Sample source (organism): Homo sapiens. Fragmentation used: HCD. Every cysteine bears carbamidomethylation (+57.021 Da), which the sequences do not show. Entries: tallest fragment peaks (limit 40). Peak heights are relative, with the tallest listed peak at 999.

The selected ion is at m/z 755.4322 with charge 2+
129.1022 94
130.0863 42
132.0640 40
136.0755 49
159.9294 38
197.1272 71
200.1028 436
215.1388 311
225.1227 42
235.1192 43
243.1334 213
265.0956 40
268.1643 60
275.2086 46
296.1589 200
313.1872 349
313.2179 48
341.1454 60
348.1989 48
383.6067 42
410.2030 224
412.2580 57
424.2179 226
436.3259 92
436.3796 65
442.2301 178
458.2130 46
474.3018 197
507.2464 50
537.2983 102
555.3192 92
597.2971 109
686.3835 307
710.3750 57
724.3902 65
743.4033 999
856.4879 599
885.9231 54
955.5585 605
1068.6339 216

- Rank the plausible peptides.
  - EIAQIVLGPDAQKK (almost certain, 99%)

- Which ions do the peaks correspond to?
  743.4033: y7, 955.5585: y9, 856.4879: y8, 200.1028: int AQ, 313.1872: int IAQ, 215.1388: a2, 686.3835: y6, 424.2179: b4-H2O, 1068.6339: y10, 243.1334: b2, 296.1589: b3-H2O, 474.3018: y4, 442.2301: b4, 537.2983: b5-H2O, 129.1022: y1-H2O, 555.3192: b5, 341.1454: int GPDA, 268.1643: int LGP, 412.2580: int AQIV, 275.2086: y2, 130.0863: y1-NH3, 225.1227: b2-H2O

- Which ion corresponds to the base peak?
  m/z 743.4033 is labelled y7, which refers to the last 7 residues (GPDAQKK), charge 1+.